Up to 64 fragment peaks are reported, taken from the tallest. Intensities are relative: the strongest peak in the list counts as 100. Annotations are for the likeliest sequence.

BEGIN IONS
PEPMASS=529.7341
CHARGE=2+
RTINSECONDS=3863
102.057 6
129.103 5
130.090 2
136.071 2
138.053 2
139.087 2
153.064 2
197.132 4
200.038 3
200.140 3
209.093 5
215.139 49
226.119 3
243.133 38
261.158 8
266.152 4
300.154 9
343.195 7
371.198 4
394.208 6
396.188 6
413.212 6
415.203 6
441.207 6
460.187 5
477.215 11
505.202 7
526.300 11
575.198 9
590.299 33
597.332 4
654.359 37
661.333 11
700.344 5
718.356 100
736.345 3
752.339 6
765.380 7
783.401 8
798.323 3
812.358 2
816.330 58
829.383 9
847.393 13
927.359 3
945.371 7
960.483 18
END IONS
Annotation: 718.356 = y7-H3PO4, 816.330 = y7, 215.139 = a2, 243.133 = b2, 590.299 = y5-H3PO4, 847.393 = y8-H3PO4, 661.333 = y6-H3PO4, 477.215 = y4-H3PO4, 300.154 = b3, 575.198 = y4, 261.158 = y2, 945.371 = y8, 752.339 = y7-CH4SO, 129.103 = y1-H2O, 700.344 = b7-H3PO4, 371.198 = b4, 798.323 = b7, 927.359 = y8-H2O
Sequence: LEGALS[Phospho]M[Oxidation]NK (confident, 99%)
Mods: phosphorylation on S6 and oxidation on M7
Mass error: +2.0 ppm
Matched intensity: 66%

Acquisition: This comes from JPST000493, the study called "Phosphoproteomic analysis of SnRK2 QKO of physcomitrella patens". The sample: organism: Physcomitrella patens. The proteins underwent trypsin digestion. Instrument used: TripleTOF 5600.